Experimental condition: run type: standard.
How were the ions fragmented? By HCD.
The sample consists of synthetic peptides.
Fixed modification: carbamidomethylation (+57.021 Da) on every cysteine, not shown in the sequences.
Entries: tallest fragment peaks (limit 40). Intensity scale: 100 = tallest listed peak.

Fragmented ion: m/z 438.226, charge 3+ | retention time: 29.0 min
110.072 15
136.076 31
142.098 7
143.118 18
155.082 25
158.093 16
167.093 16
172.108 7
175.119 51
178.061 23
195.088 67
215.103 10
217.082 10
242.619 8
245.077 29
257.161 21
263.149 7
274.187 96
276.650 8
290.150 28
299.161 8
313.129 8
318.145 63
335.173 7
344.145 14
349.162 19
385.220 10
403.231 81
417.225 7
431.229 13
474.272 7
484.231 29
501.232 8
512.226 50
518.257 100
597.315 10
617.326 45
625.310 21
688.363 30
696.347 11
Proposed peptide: GHPGYIAVDEVR, probability 99%
Mods: none; Molecular formula: C58H89N17O18; Monoisotopic mass: 1311.6571 Da; Measured neutral mass: 1311.656 Da
Annotation:
175.119	y1
274.187	y2
403.231	y3
518.257	y4
617.326	y5
688.363	y6
195.088	b2
349.162	b4
512.226	b5
625.310	b6
696.347	b7
158.093	y1-NH3
257.161	y2-NH3
385.220	y3-H2O
501.232	y4-NH3
167.093	a2
484.231	a5
597.315	a6
155.082	internal-PG
215.103	internal-VD
217.082	internal-DE-CO
245.077	internal-DE
318.145	internal-PGY
344.145	internal-VDE
431.229	internal-PGYI
110.072	H immonium
136.076	Y immonium